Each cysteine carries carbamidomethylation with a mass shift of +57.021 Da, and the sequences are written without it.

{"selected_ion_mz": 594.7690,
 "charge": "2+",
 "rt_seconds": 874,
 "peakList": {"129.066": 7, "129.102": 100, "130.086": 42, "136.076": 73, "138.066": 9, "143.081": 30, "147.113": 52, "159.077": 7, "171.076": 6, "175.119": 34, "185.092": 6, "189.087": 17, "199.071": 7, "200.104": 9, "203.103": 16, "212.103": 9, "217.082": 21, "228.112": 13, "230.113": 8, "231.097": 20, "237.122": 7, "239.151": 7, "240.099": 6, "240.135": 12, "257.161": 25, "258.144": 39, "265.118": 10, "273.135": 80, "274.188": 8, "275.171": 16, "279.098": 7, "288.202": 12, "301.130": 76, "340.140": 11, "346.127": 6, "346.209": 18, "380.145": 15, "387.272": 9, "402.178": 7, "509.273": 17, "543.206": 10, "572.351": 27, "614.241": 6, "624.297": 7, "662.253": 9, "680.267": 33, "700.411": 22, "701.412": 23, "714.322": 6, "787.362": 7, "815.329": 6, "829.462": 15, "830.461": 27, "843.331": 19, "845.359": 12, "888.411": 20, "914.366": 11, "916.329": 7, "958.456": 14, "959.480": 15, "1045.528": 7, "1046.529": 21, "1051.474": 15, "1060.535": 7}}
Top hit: HYTYDYAQK
Probability correct: 99%
Modifications: none
Calculated monoisotopic mass: 1187.5247 Da
Error: -1.1 ppm
Share of listed intensity explained: 59%
Bonds covered: 8 of 8
Measured neutral mass: 1187.523 Da
Residues the ladder does not order: none
Marked peaks:
| m/z | ion |
|---|---|
| 147.11 | y1 |
| 275.17 | y2 |
| 346.21 | y3 |
| 509.27 | y4 |
| 624.30 | y5 |
| 787.36 | y6 |
| 888.41 | y7 |
| 1051.47 | y8 |
| 301.13 | b2 |
| 402.18 | b3 |
| 680.27 | b5 |
| 843.33 | b6 |
| 914.37 | b7 |
| 129.10 | y1-H2O |
| 130.09 | y1-NH3 |
| 257.16 | y2-H2O |
| 258.14 | y2-NH3 |
| 662.25 | b5-H2O |
| 273.14 | a2 |
| 200.10 | internal AQ |
| 237.12 | internal YT-CO |
| 265.12 | internal YT |
| 279.10 | internal YD |
| 380.15 | internal TYD |
| 543.21 | internal YTYD |
| 136.08 | imm. Y |

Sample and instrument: Cleaved with trypsin. These are HCD spectra acquired on Q Exactive HF.